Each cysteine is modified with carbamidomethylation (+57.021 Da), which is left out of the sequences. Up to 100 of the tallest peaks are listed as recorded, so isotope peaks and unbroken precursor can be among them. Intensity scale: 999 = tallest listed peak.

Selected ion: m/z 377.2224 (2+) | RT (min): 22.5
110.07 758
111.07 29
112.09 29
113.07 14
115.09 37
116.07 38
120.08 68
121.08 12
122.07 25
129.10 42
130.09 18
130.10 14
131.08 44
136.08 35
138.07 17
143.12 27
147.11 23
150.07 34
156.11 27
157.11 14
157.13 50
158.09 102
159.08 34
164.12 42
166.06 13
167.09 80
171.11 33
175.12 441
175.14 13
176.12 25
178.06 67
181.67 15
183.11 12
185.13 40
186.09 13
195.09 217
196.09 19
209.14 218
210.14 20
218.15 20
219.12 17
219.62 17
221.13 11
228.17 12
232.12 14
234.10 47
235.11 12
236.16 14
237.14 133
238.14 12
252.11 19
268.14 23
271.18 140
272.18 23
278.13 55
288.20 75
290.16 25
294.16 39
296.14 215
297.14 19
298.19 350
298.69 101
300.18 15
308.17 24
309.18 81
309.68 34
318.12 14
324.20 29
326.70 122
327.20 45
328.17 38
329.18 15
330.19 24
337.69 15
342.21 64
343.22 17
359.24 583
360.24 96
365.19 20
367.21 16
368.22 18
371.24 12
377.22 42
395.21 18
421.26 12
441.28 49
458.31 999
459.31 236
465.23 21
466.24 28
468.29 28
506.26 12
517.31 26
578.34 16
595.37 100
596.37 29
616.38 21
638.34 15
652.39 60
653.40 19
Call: TGHVALR, 99%
Modified residues: none; Formula: C32H56N12O9; Precursor error: +1.2 ppm; Matched intensity: 83%; Cleavages seen: 6 of 6; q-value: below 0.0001; Protein's organism: Mycobacterium tuberculosis; Residues whose order the peaks leave open: none
Interpreted peaks: 175.12 -> y1, 288.20 -> y2, 359.24 -> y3, 458.31 -> y4, 595.37 -> y5, 298.19 -> y5++, 652.39 -> y6, 326.70 -> y6++, 159.08 -> b2, 296.14 -> b3, 395.21 -> b4, 466.24 -> b5, 157.11 -> y1-H2O, 158.09 -> y1-NH3, 271.18 -> y2-NH3, 342.21 -> y3-NH3, 441.28 -> y4-NH3, 578.34 -> y5-NH3, 278.13 -> b3-H2O, 131.08 -> a2, 268.14 -> a3, 367.21 -> a4, 368.22 -> precursor-H2O++, 143.12 -> internal VA-CO, 157.13 -> internal AL-CO, 167.09 -> internal GH-CO, 171.11 -> internal VA, 185.13 -> internal AL, 195.09 -> internal GH, 209.14 -> internal HV-CO, 237.14 -> internal HV, 294.16 -> internal GHV, 308.17 -> internal HVA, 365.19 -> internal GHVA, 421.26 -> internal HVAL, 110.07 -> H immonium, 112.09 -> R-NH3 immonium, 111.07 -> H immonium isotope, 176.12 -> y1 isotope, 196.09 -> internal GH isotope, 210.14 -> internal HV-CO isotope, 238.14 -> internal HV isotope, 272.18 -> y2-NH3 isotope, 297.14 -> b3 isotope, 298.69 -> y5++ isotope, 327.20 -> y6++ isotope, 343.22 -> y3-NH3 isotope, 360.24 -> y3 isotope, 459.31 -> y4 isotope, 596.37 -> y5 isotope

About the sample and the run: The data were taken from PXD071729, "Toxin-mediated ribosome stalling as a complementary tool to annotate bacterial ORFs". The biological source of the sample is Mycobacterium tuberculosis H37Rv. Proteins were cut into peptides with trypsin. MS instrument: Orbitrap Eclipse.